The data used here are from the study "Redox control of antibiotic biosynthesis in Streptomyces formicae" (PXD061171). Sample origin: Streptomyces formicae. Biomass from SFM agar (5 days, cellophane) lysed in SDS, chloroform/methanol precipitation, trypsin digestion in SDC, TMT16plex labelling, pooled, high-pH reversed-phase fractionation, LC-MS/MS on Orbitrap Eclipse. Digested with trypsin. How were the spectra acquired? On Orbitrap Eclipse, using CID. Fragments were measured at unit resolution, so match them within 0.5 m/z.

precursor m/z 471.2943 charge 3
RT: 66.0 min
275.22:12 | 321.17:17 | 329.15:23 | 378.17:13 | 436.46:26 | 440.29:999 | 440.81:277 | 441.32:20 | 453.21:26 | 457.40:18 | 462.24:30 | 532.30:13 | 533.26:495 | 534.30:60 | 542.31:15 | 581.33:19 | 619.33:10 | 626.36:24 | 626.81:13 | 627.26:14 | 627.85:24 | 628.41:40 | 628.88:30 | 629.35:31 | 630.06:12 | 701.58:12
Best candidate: (tmtpro)-IDPAILRPGR
Est. probability: 50%
Alternative assignments: (tmtpro)-LDPALLRPGR (confidence 50%)
The sequence fits with Ile and with Leu.
Observed mass: 1410.861 Da
Marked peaks for the first candidate:
329.15 y3
440.29 y8^2
533.26 b2
534.30 b2 M+1